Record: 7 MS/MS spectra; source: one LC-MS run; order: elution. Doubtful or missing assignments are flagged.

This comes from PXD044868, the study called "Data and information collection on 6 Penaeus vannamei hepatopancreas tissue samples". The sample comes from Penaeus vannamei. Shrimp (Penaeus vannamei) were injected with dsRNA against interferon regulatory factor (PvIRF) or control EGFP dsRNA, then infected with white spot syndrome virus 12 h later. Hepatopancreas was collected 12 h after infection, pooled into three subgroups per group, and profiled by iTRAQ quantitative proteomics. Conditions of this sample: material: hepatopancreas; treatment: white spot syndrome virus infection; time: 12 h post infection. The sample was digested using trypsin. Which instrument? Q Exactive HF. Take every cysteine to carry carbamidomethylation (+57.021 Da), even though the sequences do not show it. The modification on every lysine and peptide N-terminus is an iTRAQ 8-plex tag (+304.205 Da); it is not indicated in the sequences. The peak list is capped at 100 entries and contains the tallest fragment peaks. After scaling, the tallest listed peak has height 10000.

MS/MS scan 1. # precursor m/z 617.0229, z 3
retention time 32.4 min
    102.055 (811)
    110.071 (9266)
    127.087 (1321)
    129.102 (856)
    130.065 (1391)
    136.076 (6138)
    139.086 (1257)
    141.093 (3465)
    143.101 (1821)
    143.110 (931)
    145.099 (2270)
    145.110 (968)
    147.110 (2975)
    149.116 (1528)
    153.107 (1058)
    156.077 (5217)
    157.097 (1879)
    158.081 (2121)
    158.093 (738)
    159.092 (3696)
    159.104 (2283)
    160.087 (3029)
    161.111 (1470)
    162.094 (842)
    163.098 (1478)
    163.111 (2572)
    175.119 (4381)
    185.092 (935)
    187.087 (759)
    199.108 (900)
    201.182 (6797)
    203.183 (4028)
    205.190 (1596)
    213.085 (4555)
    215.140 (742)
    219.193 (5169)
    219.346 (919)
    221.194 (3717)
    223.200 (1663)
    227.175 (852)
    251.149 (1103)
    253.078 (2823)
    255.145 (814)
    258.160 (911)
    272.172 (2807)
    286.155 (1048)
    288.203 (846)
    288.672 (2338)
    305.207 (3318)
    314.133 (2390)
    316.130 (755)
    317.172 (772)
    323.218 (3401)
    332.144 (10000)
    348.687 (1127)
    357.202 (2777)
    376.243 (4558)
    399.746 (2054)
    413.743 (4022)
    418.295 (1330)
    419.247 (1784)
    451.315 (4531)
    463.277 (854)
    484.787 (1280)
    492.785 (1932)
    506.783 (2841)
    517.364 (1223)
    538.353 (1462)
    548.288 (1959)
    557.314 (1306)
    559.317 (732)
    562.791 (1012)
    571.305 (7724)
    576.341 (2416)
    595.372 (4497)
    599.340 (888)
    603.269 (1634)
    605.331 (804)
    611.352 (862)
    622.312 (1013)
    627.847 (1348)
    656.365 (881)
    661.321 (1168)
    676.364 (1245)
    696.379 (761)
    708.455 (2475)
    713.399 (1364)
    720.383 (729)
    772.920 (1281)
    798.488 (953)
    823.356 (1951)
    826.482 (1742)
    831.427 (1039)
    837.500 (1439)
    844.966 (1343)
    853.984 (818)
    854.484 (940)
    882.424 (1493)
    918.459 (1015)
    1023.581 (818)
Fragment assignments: y1 +K at 451.315, y2 +S at 538.353, y3 +G at 595.372, y4 +L at 708.455, y5 +E at 837.500, y5++ at 419.247, y6 +W at 1023.581, b2 +RD at 576.341, b2++ at 288.672, b3 +H at 713.399, b3++ at 357.202, b4 +L at 826.482, b4++ at 413.743, b5++ +W at 506.783, b6++ +E at 571.305, b7++ +L at 627.847, b8++ +G at 656.365, b2-NH3 at 559.317, b3-NH3 at 696.379, b3-NH3++ at 348.687, b6-NH3++ at 562.791, a4 at 798.488, p-NH3+++ at 611.352, E immonium at 102.055, H immonium at 110.071, W immonium at 159.092
First choice: RDHLWELGSK (prob. 0.99)
Modifications: only the fixed ones
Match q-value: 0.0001
Cleavage: one end was not made by the enzyme

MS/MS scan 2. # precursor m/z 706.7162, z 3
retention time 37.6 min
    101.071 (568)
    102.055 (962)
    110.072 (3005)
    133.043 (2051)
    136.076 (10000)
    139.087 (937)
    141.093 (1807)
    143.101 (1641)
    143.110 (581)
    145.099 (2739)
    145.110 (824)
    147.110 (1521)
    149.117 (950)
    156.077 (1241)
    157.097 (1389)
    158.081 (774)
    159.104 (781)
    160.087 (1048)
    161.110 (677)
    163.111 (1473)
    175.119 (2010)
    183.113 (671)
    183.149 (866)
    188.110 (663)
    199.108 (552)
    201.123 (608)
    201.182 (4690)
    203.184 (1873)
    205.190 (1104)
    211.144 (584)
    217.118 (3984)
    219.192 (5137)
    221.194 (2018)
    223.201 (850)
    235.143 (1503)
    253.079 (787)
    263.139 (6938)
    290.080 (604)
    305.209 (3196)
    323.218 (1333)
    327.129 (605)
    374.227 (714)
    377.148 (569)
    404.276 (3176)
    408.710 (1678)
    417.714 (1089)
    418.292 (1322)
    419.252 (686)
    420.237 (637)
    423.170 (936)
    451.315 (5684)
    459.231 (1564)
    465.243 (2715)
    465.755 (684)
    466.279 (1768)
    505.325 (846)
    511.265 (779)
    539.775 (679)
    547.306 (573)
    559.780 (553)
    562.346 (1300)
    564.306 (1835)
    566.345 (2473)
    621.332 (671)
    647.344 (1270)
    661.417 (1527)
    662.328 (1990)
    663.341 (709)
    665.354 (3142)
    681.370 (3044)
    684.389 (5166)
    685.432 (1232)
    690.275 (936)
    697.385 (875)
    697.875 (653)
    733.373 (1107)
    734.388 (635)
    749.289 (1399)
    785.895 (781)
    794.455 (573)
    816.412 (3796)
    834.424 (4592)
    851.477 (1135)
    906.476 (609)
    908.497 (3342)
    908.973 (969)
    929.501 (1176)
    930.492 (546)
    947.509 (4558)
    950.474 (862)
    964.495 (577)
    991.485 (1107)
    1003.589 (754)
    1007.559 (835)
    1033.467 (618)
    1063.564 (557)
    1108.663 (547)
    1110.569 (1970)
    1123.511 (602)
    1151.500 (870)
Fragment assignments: y1 +K at 451.315, y2 +D at 566.345, y3 +D at 681.370, y4 +L at 794.455, y5 +G at 851.477, y6 +G at 908.497, y7 +V at 1007.559, b1 +N at 419.252, b2 +Q at 547.306, b4 +DA at 733.373, b5 +T at 834.424, b6 +I at 947.509, b7 +Y at 1110.569, b5-H2O at 816.412, b6-H2O at 929.501, b6-NH3 at 930.492, Q immonium at 101.071, Y immonium at 136.076, tag ion at 305.209
First choice: NQDATIYVGGLDDK picked at isotope +1 (prob. 0.99)
Modifications: only the fixed ones
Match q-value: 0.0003

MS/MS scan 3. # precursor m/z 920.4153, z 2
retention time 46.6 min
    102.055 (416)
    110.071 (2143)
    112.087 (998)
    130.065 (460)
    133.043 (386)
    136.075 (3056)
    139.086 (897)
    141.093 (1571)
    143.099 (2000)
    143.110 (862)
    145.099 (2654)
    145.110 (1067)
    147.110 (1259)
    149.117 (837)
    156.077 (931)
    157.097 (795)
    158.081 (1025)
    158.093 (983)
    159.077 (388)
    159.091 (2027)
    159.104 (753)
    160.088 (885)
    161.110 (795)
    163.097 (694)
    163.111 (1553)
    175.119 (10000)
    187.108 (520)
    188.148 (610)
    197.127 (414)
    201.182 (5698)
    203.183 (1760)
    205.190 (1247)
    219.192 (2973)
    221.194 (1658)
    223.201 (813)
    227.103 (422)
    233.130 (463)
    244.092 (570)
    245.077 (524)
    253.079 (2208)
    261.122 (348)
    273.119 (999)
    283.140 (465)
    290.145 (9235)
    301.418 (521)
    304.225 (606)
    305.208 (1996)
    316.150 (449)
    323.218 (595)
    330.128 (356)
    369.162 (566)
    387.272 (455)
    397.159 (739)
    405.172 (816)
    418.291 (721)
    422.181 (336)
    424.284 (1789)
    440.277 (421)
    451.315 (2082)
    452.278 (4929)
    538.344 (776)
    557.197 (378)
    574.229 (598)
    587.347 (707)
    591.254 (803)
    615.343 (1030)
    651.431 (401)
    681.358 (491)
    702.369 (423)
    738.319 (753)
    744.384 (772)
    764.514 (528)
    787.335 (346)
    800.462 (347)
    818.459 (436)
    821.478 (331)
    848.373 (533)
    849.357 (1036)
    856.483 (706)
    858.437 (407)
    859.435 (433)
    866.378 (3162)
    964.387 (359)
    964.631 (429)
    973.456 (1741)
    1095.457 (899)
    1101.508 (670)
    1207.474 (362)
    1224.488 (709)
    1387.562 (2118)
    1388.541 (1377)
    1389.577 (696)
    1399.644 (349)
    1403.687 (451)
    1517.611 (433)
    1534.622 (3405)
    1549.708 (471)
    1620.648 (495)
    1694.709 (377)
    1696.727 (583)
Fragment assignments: y1 +R at 175.119, y2 +D at 290.145, y3 +D at 405.172, y4 +W at 591.254, y5 +F at 738.319, y6 +Q at 866.378, y8 +ND at 1095.457, y9 +E at 1224.488, y10 +Y at 1387.562, b1 +F at 452.278, b2 +Y at 615.343, b3 +E at 744.384, b4 +N at 858.437, b5 +D at 973.456, b6 +Q at 1101.508, b9 +FWD at 1549.708, y1-NH3 at 158.093, y2-NH3 at 273.119, y4-NH3 at 574.229, y6-H2O at 848.373, y6-NH3 at 849.357, y7-NH3 at 964.387, y9-NH3 at 1207.474, a1 at 424.284, a2 at 587.347, internal EN at 244.092, E immonium at 102.055, R-NH3 immonium at 112.087, Y immonium at 136.075, W immonium at 159.091, b4 isotope at 859.435
First choice: FYENDQFWDDR picked at isotope +1 (prob. 0.99)
Modifications: only the fixed ones
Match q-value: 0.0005

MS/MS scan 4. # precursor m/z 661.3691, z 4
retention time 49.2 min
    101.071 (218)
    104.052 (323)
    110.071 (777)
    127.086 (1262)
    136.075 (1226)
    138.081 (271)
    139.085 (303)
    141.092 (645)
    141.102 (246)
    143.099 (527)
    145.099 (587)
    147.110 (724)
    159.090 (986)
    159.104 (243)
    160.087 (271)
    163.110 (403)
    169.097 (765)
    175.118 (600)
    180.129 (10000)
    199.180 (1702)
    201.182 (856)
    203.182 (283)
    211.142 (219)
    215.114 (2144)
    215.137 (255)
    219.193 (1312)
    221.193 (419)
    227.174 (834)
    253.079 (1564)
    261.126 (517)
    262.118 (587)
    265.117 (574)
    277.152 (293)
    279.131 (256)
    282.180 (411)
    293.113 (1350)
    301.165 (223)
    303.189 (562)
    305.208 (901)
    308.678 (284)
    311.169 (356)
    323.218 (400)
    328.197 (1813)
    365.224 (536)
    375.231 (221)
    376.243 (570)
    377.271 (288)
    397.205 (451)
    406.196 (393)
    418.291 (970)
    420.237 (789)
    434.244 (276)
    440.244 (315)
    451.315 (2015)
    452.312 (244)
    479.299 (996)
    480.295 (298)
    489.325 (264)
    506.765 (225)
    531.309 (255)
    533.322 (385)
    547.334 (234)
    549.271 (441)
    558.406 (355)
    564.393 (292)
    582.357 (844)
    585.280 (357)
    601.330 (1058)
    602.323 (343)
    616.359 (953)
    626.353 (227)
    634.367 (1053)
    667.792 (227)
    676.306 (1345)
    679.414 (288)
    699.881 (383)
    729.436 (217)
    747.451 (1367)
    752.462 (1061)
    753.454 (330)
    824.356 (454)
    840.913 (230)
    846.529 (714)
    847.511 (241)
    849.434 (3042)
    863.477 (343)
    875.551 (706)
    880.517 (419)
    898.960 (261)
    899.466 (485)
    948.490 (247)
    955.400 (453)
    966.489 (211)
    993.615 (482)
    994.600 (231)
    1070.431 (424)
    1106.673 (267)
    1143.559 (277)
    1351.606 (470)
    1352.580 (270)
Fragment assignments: y1 +R at 175.118, y3 +IS at 375.231, y5 +PE at 601.330, y5++ at 301.165, y10 at 1143.559, y12++ +RV at 699.881, y15++ +PSD at 849.434, y16++ +V at 898.960, y17++ +V at 948.490, b1 +D at 420.237, b2 +I at 533.322, b3 +T at 634.367, b4 +L at 747.451, b5 +V at 846.529, y15-NH3++ at 840.913, b3-H2O at 616.359, b4-H2O at 729.436, M immonium at 104.052, y16++ isotope at 899.466
First choice: DITLVVPSDRVPLSNMPEISR (prob. 0.99)
Modifications: only the fixed ones
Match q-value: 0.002
Cleavage: one end was not made by the enzyme

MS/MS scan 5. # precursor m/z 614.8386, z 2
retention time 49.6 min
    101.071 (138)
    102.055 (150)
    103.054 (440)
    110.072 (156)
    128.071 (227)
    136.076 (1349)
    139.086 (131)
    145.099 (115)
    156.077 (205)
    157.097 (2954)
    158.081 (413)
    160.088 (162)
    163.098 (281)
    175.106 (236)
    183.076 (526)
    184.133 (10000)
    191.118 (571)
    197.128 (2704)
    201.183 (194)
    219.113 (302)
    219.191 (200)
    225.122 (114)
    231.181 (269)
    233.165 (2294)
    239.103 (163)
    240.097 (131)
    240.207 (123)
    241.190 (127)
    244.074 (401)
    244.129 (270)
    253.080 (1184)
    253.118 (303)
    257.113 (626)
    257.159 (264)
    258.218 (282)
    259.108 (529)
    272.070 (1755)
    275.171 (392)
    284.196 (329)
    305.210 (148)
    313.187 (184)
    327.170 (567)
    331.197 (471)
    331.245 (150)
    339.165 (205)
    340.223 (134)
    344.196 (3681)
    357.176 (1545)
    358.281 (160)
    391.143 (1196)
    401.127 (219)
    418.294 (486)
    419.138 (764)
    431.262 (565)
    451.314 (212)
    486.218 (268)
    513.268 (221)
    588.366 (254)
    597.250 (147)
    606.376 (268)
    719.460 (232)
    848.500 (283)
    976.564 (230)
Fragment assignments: y2 +YA at 253.118, b1 +I at 418.294, b3 +ST at 606.376, b4 +L at 719.460, b5 +E at 848.500, b6 +Q at 976.564, b3-H2O at 588.366, Q immonium at 101.071, E immonium at 102.055, Y immonium at 136.076, tag ion at 305.210
First choice: ISTLEQYA (prob. 0.65)

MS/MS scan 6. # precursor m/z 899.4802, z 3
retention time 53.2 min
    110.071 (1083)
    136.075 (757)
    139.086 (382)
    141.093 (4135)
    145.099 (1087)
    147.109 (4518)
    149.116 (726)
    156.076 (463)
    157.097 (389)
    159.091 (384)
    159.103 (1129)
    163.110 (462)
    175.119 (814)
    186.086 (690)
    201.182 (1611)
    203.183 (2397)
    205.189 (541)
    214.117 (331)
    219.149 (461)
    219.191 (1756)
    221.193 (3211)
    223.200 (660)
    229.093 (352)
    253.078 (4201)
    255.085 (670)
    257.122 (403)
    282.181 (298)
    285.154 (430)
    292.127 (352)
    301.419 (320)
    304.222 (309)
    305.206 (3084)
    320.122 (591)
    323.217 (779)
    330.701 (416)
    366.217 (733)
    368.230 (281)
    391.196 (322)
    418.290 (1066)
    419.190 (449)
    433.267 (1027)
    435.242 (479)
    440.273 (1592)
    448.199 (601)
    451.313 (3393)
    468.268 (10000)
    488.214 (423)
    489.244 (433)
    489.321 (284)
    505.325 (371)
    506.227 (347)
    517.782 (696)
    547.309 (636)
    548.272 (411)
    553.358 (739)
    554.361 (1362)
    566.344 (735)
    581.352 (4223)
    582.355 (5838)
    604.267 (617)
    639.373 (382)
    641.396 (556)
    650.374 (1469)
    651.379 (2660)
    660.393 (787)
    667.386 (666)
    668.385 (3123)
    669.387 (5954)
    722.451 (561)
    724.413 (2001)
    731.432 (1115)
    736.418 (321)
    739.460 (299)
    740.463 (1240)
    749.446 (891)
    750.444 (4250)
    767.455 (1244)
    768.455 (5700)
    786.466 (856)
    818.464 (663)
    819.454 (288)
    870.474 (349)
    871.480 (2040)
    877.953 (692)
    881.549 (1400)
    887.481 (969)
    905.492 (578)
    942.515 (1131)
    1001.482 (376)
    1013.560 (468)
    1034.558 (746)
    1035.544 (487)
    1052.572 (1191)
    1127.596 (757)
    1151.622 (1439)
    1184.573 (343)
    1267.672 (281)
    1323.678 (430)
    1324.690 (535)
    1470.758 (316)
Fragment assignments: y1 +K at 451.313, y2 +D at 566.344, y3 +T at 667.386, y4 +G at 724.413, y5 +F at 871.480, y6 +A at 942.515, y7 +A at 1013.560, y8 +N at 1127.596, b1 +Q at 433.267, b2 +N at 547.309, b3 +L at 660.393, b4 +A at 731.432, b5 +S at 818.464, b6 +S at 905.492, b7 +F at 1052.572, b8 +V at 1151.622, b10 +N(deam)G at 1323.678, b11 +F at 1470.758, y3-NH3 at 650.374, b6-H2O at 887.481, b7-H2O at 1034.558, b7-NH3 at 1035.544, b10 isotope at 1324.690
First choice: QNLASSFVN(deam)GFVNAAFGTDK (prob. 0.90)
Modifications: deamidation on N9

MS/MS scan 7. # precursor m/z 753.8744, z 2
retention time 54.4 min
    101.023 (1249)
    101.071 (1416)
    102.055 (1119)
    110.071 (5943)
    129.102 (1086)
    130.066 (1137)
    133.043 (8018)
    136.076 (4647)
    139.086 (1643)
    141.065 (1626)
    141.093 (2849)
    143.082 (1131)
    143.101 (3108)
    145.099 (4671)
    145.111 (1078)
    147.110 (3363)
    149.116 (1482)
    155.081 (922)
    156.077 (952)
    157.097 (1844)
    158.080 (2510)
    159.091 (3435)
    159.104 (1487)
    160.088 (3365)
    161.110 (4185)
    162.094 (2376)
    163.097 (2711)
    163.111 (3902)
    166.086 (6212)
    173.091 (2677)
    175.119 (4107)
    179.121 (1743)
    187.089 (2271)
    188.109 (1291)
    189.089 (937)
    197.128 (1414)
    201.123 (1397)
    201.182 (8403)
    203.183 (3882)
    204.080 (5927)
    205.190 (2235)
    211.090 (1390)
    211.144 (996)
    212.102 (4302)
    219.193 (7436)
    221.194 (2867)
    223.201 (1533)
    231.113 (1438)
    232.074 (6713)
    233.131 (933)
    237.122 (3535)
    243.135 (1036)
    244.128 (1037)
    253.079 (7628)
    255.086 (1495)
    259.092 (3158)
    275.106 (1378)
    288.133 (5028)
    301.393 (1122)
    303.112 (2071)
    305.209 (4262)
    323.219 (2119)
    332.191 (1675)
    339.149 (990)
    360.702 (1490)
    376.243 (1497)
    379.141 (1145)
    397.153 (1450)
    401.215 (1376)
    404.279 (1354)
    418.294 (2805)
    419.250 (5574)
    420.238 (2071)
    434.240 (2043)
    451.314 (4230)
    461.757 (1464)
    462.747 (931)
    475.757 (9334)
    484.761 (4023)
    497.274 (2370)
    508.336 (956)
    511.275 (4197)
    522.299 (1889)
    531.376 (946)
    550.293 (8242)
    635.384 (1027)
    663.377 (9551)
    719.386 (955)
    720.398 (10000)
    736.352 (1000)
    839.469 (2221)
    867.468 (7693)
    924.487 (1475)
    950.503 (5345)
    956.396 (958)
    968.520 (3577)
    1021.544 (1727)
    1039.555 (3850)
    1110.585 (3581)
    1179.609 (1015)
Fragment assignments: y1 +F at 166.086, y2 +A at 237.122, y3 +C at 397.153, b1 +N at 419.250, b2 +M at 550.293, b3 +L at 663.377, b4 +G at 720.398, b5 +F at 867.468, b6 +T at 968.520, b7 +A at 1039.555, b8 +A at 1110.585, y3-H2O at 379.141, b6-H2O at 950.503, b7-H2O at 1021.544, a2 at 522.299, a3 at 635.384, a5 at 839.469, internal TAA at 244.128, internal AAC at 303.112, C(cam) immonium at 133.043, tag ion at 305.209
First choice: NMLGFTAACAF (prob. 0.99)
Modifications: only the fixed ones
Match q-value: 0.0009
Cleavage: one end was not made by the enzyme